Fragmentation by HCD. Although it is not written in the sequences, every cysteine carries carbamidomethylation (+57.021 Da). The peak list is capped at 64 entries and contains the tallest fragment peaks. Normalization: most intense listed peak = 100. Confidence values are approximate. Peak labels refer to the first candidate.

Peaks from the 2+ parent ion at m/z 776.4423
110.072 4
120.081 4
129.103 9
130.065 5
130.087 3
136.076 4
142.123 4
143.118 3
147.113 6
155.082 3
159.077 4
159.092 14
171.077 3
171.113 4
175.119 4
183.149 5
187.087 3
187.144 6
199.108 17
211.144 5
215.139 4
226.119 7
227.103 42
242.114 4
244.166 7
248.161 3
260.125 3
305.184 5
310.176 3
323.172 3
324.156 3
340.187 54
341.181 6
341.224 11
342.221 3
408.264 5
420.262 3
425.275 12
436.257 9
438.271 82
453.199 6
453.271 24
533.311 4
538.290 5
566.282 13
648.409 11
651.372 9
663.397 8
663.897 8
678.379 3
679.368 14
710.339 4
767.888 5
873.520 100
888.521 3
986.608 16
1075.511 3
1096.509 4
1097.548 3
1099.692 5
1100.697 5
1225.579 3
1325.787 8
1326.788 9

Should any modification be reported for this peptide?
No reportable modification.

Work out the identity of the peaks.
147.113 = y1, 244.166 = y2, 438.271 = y4, 648.409 = y6, 873.520 = y9, 986.608 = y10, 1099.692 = y11, 1325.787 = y13, 663.397 = y13^2+, 227.103 = b2, 324.156 = b3, 453.199 = b4, 566.282 = b5, 679.368 = b6, 129.103 = y1-18, 130.087 = y1-17, 420.262 = y4-18, 199.108 = a2, 538.290 = a5, 651.372 = a6, 155.082 = int(PG), 183.149 = int(LP-28), 211.144 = int(LP), 226.119 = int(PGA), 323.172 = int(PGAP), 340.187 = int(PEL), 436.257 = int(PGAPL), 453.271 = int(PELL), 533.311 = int(PGAPLP), 663.897 = y13^2+ iso1, 1100.697 = y11 iso1, 1326.788 = y13 iso1

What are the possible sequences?
PEPELLPGAPLPPPK - secure, 99%

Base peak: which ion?
m/z 873.520 is assigned as y9, that is, the last 9 residues (PGAPLPPPK), charge 1+.